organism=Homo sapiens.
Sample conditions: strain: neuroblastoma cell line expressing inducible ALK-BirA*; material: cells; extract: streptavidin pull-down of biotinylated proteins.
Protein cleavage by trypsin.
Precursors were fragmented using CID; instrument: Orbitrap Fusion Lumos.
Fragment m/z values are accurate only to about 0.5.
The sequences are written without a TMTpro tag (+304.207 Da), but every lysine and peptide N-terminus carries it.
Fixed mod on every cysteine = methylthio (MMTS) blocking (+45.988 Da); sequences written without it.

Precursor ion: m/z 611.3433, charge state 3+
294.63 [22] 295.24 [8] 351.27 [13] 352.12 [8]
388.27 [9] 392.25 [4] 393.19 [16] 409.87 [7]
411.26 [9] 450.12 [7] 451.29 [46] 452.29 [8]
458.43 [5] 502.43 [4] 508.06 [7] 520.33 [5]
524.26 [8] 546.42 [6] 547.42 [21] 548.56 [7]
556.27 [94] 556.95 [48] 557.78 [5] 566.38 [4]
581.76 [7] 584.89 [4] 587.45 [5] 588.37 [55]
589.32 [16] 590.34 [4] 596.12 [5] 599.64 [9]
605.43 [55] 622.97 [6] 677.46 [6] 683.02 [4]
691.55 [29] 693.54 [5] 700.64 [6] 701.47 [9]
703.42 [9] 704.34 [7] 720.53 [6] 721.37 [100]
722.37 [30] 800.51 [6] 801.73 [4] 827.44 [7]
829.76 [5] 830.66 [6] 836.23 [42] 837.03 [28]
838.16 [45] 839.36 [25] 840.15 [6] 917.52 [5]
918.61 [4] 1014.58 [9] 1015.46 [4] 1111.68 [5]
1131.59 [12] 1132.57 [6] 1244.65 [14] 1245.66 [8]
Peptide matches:
* SQSNPPSELHK [0.99]
Modified residues: only the fixed ones
Chemical formula: C67[13C]14H132N18[15N]4O25
Precursor error: -0.2 ppm
Bond coverage: 8 of 10
From protein: ALK tyrosine kinase receptor (ALK, Q9UM73)
Residues: 1481-1491
Annotated peaks:
ion	m/z
y2++	294.63
y3++	351.27
b1	392.25
y1	451.29
y1 isotope	452.29
b6++	458.43
b2	520.33
y7-H2O++	547.42
y7++	556.27
b8++	566.38
y2	588.37
parent-H2O+++	605.43
b9++	622.97
b10++	691.55
y3	701.47
b4-H2O	703.42
b4	721.37
b4 isotope	722.37
b5-H2O	800.51
y5	917.52
y6	1014.58
y6 isotope	1015.46
y7	1111.68
b8	1131.59
b8 isotope	1132.57
b9	1244.65
b9 isotope	1245.66